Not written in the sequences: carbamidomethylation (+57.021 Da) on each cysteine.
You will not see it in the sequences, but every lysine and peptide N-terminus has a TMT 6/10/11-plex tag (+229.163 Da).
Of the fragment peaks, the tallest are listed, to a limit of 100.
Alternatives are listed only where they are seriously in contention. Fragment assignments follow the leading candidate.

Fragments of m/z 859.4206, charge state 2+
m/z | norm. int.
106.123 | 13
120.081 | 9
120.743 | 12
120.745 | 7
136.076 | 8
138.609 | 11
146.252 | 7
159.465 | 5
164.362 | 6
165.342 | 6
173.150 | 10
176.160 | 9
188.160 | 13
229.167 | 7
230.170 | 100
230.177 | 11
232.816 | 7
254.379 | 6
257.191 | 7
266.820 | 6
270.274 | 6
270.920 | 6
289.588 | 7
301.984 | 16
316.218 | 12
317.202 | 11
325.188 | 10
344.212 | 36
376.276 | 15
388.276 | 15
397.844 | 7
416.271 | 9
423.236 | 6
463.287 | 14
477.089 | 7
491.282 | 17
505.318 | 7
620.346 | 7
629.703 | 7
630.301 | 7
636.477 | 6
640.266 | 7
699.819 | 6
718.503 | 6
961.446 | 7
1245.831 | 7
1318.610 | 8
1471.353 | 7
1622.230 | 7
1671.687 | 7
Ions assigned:
376.276 → y1 +K
505.318 → y2 +E
620.346 → y3 +D
344.212 → b1 +N
491.282 → b2 +F
316.218 → a1
463.287 → a2
120.081 → F immonium
230.170 → intact tag
Suggested sequence: NFTEDFDDEK [98%]
Modified residues: only the fixed ones
Share of listed intensity explained: 40%
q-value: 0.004
Protein match: Polyadenylate-binding protein (pAbp, P21187)
Organism: Drosophila melanogaster
Stretches of unproven order: T3-D7

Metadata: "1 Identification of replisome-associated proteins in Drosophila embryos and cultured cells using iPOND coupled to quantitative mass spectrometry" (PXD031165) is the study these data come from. The sample derives from Drosophila melanogaster. Recorded for this sample: material: whole embryos; time: 3-5 h after egg laying (post-MZT); extract: iPOND streptavidin pull-down of EdU-labelled nascent chromatin; multiplexed conditions: EdU pulse and thymidine chase replicates. Proteolysis: trypsin. The data were collected using HCD fragmentation.